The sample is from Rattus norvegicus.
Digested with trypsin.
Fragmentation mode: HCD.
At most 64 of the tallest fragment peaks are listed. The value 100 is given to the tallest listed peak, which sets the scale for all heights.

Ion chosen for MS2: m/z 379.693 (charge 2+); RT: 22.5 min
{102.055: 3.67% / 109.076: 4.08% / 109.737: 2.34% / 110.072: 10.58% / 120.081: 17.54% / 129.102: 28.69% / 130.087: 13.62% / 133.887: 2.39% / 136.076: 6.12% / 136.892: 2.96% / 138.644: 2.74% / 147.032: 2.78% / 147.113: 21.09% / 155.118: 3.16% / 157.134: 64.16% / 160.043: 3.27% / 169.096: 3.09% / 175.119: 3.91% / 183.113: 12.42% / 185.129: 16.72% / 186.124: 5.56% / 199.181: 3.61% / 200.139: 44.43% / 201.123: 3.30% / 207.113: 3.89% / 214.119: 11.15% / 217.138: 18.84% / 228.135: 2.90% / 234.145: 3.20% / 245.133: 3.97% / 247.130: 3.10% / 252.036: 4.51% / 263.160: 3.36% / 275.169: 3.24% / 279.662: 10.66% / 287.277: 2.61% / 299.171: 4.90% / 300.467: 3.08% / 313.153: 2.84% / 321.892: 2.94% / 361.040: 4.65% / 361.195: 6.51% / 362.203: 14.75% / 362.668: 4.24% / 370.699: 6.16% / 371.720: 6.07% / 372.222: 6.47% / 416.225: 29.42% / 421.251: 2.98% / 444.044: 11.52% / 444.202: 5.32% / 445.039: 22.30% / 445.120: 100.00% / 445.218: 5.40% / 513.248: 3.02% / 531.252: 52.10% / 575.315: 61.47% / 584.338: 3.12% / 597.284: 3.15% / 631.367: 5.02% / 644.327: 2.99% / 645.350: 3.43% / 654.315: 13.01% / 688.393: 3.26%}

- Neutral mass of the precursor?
  Using (m/z − 1.00728) × 2, the mass is 757.371 Da.

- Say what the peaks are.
  175.12 = y1, 416.23 = y4, 531.25 = y5, 228.14 = b2, 200.14 = a2

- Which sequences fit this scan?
  NLDGPSR (95%)